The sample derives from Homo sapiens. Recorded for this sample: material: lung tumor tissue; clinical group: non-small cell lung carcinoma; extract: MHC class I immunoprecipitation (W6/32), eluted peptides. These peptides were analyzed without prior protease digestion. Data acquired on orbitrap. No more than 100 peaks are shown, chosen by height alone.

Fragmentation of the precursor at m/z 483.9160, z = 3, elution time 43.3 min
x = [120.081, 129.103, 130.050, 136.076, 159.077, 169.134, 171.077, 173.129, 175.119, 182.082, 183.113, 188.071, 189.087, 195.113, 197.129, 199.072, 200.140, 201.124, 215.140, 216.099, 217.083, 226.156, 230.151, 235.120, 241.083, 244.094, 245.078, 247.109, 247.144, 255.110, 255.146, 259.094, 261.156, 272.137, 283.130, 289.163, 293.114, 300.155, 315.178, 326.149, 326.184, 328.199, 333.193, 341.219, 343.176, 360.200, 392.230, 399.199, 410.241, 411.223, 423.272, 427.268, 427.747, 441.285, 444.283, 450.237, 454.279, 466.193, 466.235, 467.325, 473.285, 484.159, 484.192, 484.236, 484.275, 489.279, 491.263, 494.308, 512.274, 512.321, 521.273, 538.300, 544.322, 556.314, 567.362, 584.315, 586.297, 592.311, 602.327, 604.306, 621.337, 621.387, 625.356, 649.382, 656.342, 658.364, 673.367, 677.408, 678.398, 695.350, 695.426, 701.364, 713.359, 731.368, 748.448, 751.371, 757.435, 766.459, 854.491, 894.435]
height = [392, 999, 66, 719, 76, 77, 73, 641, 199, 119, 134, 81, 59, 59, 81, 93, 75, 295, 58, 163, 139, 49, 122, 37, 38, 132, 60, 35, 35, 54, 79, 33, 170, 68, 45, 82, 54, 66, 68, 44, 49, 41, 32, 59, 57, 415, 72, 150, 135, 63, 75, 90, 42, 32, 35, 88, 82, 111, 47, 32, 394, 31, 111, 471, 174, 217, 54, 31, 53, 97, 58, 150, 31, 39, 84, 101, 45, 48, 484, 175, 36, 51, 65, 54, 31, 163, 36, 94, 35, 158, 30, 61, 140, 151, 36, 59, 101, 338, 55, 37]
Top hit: EVKAQYEEIANR
ID confidence: 99%
Mods: none; Formula: C62H100N18O22; Matched intensity: 31%; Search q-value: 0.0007; Order not fixed by the main ion series: E1-Q5
Matched peaks:
* 175.119 = y(1)+
* 289.163 = y(2)+
* 360.200 = y(3)+
* 473.285 = y(4)+
* 602.327 = y(5)+
* 731.368 = y(6)+
* 894.435 = y(7)+
* 556.314 = b(5)+
* 272.137 = y(2)-NH3+
* 343.176 = y(3)-NH3+
* 584.315 = y(5)-H2O+
* 713.359 = y(6)-H2O+
* 410.241 = b(4)-H2O+
* 411.223 = b(4)-NH3+
* 538.300 = b(5)-H2O+
* 701.364 = b(6)-H2O+
* 201.124 = a(2)+
* 328.199 = internal KAQ
* 427.268 = internal VKAQ
* 491.263 = internal KAQY
* 136.076 = Imm-Y